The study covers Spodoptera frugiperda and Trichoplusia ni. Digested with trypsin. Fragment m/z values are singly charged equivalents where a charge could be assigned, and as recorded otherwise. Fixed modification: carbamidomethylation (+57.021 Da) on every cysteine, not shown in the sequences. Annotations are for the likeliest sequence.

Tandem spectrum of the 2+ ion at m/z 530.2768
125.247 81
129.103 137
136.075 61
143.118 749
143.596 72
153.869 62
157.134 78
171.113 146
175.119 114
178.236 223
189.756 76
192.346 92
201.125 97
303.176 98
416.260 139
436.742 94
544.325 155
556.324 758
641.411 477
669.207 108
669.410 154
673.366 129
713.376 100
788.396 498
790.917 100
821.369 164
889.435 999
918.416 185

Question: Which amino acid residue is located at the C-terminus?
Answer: Residue: arginine (R).

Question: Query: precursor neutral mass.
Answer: 1058.539 Da, where the mass equals 2 times (m/z − 1.00728).

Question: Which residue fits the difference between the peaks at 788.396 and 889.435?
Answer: Between the peaks lies a gap of 101.039, matching threonine (T), for which the residue mass is 101.048.

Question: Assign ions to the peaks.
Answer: 175.119 is y1, 303.176 is y2, 416.260 is y3, 544.325 is y4, 673.366 is y5, 788.396 is y6, 889.435 is y7, 171.113 is b2, 143.118 is a2

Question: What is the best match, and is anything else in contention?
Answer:
1. GITDEQIQR - 99%

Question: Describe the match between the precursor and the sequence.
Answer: The calculated value is m/z 530.2751, and the resulting error is +3.2 ppm.